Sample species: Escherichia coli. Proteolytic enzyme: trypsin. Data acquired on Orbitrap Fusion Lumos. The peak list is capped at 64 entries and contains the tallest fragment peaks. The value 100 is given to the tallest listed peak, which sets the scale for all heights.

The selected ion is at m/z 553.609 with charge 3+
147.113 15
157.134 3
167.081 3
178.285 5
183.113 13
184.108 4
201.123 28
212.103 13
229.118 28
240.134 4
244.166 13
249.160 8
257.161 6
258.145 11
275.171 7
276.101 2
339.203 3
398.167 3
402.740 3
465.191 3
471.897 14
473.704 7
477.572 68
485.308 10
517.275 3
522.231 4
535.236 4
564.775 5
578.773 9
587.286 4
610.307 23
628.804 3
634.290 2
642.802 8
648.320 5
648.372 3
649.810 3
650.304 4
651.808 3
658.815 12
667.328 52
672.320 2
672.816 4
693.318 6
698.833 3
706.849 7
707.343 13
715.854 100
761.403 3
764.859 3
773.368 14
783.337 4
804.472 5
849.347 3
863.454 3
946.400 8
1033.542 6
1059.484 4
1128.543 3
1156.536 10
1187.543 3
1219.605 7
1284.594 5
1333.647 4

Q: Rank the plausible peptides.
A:
* IDPNGENDRYPLQK, confident, 99%

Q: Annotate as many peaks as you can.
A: 147.11 y1, 184.11 int(PN-CO), 201.12 a2, 212.10 int(PN), 229.12 b2, 257.16 y2-H2O, 258.15 y2-NH3, 275.17 y2, 339.20 int(PLQ), 398.17 int(PNGE), 402.74 y6 2+, 477.57 y12 3+, 485.31 y4, 517.28 y8 2+, 610.31 y10 2+, 648.37 y5, 658.82 y11-NH3 2+, 667.33 y11 2+, 706.85 y12-H2O 2+, 707.34 y12-NH3 2+, 715.85 y12 2+, 764.86 y13-NH3 2+, 773.37 y13 2+, 804.47 y6, 1033.54 y8, 1219.61 y10, 1333.65 y11